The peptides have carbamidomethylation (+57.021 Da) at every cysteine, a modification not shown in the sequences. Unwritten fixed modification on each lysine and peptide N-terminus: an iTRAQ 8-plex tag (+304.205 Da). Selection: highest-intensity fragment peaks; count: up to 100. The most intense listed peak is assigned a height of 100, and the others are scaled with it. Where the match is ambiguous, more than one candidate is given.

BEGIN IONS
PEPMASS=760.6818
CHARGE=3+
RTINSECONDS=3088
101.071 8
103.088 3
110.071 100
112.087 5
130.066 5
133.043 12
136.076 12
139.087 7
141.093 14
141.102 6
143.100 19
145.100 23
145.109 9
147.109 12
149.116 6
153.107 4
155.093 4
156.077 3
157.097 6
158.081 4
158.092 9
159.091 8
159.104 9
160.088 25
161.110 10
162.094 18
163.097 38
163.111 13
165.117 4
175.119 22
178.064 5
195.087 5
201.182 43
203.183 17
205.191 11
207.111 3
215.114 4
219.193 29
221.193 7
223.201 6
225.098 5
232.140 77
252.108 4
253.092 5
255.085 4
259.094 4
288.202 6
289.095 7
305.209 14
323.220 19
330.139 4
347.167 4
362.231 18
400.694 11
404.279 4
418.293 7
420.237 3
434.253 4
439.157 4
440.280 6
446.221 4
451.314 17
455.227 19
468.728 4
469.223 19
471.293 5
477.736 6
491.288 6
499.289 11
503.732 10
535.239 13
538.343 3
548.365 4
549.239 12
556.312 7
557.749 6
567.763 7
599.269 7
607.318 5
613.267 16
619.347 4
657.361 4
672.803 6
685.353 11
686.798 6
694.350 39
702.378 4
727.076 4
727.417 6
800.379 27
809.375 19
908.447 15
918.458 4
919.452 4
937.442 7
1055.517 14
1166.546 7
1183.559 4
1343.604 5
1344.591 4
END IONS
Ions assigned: imm. H 110.071, y2+ 232.140, y6+ 694.350, b5+ 800.379, y1+ 175.119, y7+ 809.375, b6++ 469.223, b1+ 362.231, b8++ 613.267, y8+ 908.447, whole tag 305.209, y9+ 1055.517, imm. C(cam) 133.043, b7++ 549.239, b2+ 499.289, b5++ 400.694, b4+ 685.353, y1-NH3+ 158.092, imm. Q 101.071, int. CQ 289.095, b6+ 937.442, b3+ 556.312, y10-NH3+ 1166.546, b9++ 686.798, imm. R-NH3 112.087, y11+ 1343.604, int. HG 195.087, int. DH-CO 225.098, y5+ 607.318, int. DH 253.092, a2+ 471.293, y3+ 347.167, y10+ 1183.559, y2-NH3+ 215.114, int. HGED 439.157, y3-NH3+ 330.139, a4+ 657.361
Proposed sequence: GHGEDHCQFVDSFLDGR, almost certain
Modifications: only the fixed ones
Formula: C90[13C]7H142N29[15N]O32S
Monoisotopic mass: 2279.0332 Da
Error: -4.2 ppm
Matched intensity: 48%
Species: Homo sapiens
Order taken from the database: F13-L14

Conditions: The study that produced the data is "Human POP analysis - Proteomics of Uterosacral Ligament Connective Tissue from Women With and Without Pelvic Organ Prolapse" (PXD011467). The sample derives from Homo sapiens. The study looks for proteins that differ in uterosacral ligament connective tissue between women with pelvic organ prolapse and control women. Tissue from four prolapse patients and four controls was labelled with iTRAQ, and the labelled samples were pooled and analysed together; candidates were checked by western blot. Conditions of this sample: material: uterosacral ligament connective tissue. Proteins were cut into peptides with trypsin. Data acquired on Q Exactive.